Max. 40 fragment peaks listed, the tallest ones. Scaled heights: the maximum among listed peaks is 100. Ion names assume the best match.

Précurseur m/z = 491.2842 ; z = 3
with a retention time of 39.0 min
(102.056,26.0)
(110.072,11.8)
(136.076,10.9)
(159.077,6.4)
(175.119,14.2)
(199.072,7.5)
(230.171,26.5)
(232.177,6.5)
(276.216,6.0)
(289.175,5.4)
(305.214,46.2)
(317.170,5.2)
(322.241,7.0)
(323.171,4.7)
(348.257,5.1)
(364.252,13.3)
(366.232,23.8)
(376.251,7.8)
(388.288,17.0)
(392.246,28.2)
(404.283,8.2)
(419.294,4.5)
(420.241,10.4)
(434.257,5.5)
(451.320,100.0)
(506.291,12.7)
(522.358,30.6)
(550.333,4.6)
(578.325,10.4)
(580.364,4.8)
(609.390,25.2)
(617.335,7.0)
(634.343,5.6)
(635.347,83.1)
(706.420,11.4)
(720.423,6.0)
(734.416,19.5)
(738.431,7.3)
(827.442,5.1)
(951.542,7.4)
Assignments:
y1 +K[TMTpro]: 451.320
y2 +A: 522.358
y3 +S: 609.390
y4 +E: 738.431
b1 +[TMTpro]-S: 392.246
b2 +W: 578.325
b3 +G: 635.347
b4 +V: 734.416
y4-H2O: 720.423
b3-H2O: 617.335
a1: 364.252
a2: 550.333
a4: 706.420
SA internal: 159.077
immonium E: 102.056
whole tag: 305.214
Peptide call: [TMTpro]-SWGVESAK[TMTpro] [confident]
Modifications: a TMTpro tag on the N-terminus and a TMTpro tag on K8 | Chemical formula: C54[13C]14H108N12[15N]4O19 | Precursor mass error: -1.4 ppm | Explained intensity: 66% | Backbone bonds with an ion: 7 of 7 | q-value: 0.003

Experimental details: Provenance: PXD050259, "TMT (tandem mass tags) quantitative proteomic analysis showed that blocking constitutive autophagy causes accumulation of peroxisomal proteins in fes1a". The sample is from Arabidopsis thaliana. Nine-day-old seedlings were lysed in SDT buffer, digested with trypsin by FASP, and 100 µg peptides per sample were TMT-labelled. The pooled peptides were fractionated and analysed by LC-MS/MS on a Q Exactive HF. Recorded for this sample: material: seedlings; medium: MS solid medium. Proteins were cut into peptides with trypsin. Instrument: Q Exactive HF, HCD.